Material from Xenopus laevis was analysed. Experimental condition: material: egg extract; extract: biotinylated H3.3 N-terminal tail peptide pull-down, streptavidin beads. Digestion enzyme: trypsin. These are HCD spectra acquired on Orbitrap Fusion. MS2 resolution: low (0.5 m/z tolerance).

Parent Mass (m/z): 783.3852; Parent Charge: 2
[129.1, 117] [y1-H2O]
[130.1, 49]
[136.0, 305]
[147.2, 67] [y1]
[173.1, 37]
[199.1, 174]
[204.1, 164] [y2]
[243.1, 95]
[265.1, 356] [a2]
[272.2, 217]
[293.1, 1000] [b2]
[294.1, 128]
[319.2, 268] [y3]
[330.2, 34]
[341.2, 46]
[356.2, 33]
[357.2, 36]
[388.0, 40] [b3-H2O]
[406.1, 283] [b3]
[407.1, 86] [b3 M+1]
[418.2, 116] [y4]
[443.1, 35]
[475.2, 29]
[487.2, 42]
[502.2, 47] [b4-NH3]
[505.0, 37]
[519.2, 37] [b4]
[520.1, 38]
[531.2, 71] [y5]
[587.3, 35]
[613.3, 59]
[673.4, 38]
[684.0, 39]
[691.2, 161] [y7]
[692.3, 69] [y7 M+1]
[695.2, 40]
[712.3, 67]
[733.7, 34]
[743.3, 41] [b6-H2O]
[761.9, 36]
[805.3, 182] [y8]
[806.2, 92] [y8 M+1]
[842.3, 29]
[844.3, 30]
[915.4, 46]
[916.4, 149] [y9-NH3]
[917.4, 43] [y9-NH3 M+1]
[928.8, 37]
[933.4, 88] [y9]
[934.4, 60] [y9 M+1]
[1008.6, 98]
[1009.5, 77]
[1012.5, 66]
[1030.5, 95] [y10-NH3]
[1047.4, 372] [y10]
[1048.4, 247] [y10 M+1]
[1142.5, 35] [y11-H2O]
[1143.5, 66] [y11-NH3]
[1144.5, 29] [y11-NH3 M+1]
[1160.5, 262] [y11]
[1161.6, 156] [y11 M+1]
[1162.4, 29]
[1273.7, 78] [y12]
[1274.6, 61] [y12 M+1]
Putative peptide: YEIINQNGCLVDGK
Reliability: confident, 99%
Modifications: none; Elemental formula: C67H108N18O23S; Theoretical neutral mass: 1564.7555 Da; Precursor mass error: +0.2 ppm; Backbone bonds with an ion: 11 of 13